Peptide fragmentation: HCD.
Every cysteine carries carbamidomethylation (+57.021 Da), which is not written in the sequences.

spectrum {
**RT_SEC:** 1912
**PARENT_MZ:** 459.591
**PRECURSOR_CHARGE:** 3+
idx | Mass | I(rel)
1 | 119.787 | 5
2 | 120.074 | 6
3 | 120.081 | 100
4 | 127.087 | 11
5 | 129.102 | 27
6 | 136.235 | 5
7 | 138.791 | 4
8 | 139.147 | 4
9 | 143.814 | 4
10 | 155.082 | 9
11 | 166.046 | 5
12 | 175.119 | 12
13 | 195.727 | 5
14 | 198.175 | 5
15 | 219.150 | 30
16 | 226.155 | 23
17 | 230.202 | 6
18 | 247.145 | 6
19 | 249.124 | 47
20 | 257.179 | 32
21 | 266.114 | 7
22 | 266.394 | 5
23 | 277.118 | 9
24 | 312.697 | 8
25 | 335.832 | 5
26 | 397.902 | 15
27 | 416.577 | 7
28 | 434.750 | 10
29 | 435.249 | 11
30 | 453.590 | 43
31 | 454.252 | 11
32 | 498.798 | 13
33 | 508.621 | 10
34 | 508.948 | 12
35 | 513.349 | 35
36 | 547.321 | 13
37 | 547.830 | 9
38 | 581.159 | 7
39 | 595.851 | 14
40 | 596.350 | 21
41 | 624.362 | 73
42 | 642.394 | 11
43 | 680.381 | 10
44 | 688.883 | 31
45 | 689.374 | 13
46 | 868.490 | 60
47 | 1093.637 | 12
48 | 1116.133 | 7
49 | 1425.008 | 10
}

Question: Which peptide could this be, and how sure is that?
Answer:
#1 EGPPKPEEPLKR, probability 0.99

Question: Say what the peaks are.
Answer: 624.362: y11(2+), 868.490: y7, 453.590: precursor-18(3+), 513.349: y4, 257.179: y4(2+), 688.883: precursor(2+), 226.155: int(PK), 595.851: y10(2+), 547.321: y9(2+), 498.798: y8(2+), 1093.637: y9, 175.119: y1, 642.394: y5, 435.249: y7(2+) M+1, 127.087: int(GP-28), 434.750: y7(2+), 155.082: int(GP), 312.697: y5-18(2+), 416.577: y11(3+), 266.114: b3-18